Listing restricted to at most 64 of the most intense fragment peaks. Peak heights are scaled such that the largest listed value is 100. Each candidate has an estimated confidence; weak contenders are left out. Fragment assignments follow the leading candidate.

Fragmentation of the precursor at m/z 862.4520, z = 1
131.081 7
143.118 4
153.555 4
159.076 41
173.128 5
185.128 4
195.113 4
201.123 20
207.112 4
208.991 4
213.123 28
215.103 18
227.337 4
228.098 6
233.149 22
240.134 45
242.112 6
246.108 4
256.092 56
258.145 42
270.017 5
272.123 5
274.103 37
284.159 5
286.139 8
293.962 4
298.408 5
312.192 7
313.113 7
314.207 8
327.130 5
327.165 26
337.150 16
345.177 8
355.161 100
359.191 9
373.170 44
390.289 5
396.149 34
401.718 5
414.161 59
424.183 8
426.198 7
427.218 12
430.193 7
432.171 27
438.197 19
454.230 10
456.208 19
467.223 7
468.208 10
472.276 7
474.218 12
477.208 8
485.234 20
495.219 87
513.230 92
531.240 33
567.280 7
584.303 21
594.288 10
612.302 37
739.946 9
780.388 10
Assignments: 233.149 = y2 | 274.103 = b3 | 373.170 = b4 | 474.218 = b5 | 531.240 = b6 | 314.207 = y3-H2O | 472.276 = y5-H2O | 355.161 = b4-H2O | 456.208 = b5-H2O | 513.230 = b6-H2O | 612.302 = b7-H2O | 246.108 = a3 | 345.177 = a4 | 240.134 = internal VTG-H2O | 258.145 = internal VTG | 359.191 = internal TVTG
Call: GDTVTGVTI (confidence 90%)
Chemical formula: C36H63N9O15; Mass error: +0.4 ppm; Backbone bonds with an ion: 5 of 8; Measured neutral mass: 861.445 Da

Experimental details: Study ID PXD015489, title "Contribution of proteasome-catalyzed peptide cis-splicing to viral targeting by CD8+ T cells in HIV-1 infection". Sample: Homo sapiens. Recorded for this sample: strain: CD4.221 HLA-C*03:03 transfectant; material: B cell line cells; treatment: HIV-1 NL4-3 infection; extract: HLA class I-bound peptides (W6/32 immunoprecipitation). The peptides were not produced by a protease digestion step. The mass spectrometer was Orbitrap Fusion Lumos.